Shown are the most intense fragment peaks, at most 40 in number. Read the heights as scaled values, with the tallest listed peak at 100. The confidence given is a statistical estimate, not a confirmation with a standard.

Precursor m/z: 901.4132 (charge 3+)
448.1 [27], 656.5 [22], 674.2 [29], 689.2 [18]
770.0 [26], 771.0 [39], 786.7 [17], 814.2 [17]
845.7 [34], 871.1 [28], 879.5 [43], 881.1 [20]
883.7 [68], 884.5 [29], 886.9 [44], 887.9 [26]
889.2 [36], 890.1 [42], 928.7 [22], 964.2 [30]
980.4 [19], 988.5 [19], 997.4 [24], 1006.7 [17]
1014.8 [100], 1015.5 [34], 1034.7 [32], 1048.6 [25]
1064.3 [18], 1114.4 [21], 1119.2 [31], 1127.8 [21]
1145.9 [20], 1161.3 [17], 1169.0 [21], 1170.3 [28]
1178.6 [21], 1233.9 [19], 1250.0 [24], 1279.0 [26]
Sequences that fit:
  MTIQTVTADSIMM(ox)N(deam)NEDNDITLSK [speculative, 30%]
  MTIQTVTADSIM(ox)MNN(deam)EDNDITLSK [speculative, 20%]
  MTIQTVTADSIM(ox)MN(deam)NEDNDITLSK [speculative, 15%]
  MTIQTVTADSIM(ox)MNNEDN(deam)DITLSK [speculative, 10%]
  another sequence or form [speculative, 25%]
Peak assignments, taking the likeliest candidate:
* 448.1 = y4
* 674.2 = b6
* 771.0 = y13++
* 928.7 = y16++
* 964.2 = y17++
* 1014.8 = y18++
* 1034.7 = y9
* 1048.6 = b10
* 1064.3 = y19++
* 1119.2 = b20-H2O++
* 1127.8 = b20++
* 1178.6 = b21++
* 1279.0 = b23++

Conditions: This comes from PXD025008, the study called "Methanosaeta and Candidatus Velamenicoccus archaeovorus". Conditions of this sample: run type: fraction series; organism: Methanosaeta and Candidatus Velamenicoccus archaeovorus (enrichment culture); material: cells; medium: methanogenic medium with limonene as carbon source; fraction: gel slice 02. Protease for the digest: trypsin. Spectra from LTQ Orbitrap Velos, fragmentation method CID. Fragment m/z values are accurate only to about 0.5.